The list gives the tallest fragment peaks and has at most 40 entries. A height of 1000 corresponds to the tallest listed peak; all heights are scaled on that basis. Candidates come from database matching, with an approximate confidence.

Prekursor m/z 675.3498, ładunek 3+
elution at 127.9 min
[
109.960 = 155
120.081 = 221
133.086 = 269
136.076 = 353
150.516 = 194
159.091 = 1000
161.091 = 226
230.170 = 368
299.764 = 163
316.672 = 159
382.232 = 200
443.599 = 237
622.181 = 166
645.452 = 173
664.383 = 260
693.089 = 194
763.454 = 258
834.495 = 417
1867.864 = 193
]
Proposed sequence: (+229.16)-LASYVAWIDGVMAEGAAA (60%); or something unlisted (40%)
Observed mass: 2023.028 Da
Peaks accounted for:
- 161.091: y2
- 664.383: b4
- 763.454: b5
- 834.495: b6
- 136.076: Y immonium
- 159.091: W immonium
- 230.170: tag ion

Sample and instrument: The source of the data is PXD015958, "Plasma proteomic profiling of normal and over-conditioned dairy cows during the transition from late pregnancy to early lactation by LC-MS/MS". The sample was sourced from Bos taurus. The study asks how the plasma proteome of dairy cows changes during the transition from late pregnancy to early lactation, and whether it differs between over-conditioned (high body condition score) and normal cows. Plasma from 5 cows per group at days -49, +7 and +21 relative to calving was measured by TMT 10plex quantitative proteomics, with a pooled internal standard in each plex. The sample: strain: Holstein; material: blood plasma. Proteins were digested with trypsin. Instrument of acquisition: Q Exactive Plus.